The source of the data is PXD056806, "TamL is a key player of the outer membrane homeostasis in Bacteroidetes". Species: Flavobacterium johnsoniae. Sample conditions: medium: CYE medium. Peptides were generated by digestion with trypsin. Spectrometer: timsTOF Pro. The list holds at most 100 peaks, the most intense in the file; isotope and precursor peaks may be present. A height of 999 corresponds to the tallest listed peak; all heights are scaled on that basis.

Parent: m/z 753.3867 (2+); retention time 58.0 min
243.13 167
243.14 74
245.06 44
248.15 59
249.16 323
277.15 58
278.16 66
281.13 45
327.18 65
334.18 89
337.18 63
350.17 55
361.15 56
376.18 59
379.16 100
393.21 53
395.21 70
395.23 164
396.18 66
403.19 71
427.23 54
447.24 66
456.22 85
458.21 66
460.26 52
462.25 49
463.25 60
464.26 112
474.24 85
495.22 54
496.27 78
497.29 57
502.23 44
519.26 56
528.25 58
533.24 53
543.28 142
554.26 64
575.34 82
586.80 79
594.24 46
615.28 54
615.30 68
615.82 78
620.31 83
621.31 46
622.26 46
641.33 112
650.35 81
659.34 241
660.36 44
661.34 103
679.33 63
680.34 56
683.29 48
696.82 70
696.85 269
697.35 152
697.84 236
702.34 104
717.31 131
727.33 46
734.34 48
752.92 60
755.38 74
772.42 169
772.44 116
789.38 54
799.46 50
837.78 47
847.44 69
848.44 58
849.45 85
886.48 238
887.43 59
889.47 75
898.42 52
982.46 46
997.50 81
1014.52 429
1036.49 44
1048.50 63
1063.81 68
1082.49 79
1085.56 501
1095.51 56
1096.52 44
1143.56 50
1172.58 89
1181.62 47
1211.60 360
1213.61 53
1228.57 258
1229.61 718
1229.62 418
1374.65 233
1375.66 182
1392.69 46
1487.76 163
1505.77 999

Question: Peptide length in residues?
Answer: A total of 13 residues.

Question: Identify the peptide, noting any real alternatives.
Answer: LYGSAQNLYTFTK - secure, 99%

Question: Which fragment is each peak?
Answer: a2 (249.16); b2 (277.15); b3 (334.18); int TFT (350.17); int YGSA (379.16); y3 (395.23); b4-H2O (403.19); int AQNL (427.23); b5-H2O (474.24); y4 (496.27); y9++ (543.28); y10++ (586.80); y11++ (615.30); b6 (620.31); b6 13C (621.31); y5-H2O (641.33); y5 (659.34); y12++ (696.85); y12++ 13C (697.35); y12++ 13C2 (697.84); b7-NH3 (717.31); b7 (734.34); y6-NH3 (755.38); y6 (772.42); b8 (847.44); b8 13C (848.44); y7 (886.48); y8-NH3 (997.50); y8 (1014.52); y9 (1085.56); y10 (1172.58); y11-H2O (1211.60); y11 (1229.62); y12-H2O (1374.65); y12-H2O 13C (1375.66); y12 (1392.69); parent (1505.77)

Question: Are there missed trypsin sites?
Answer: None were missed.

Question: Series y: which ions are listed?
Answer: y3, y4, y5, y6, y7, y8, y9, y10, y11 and y12.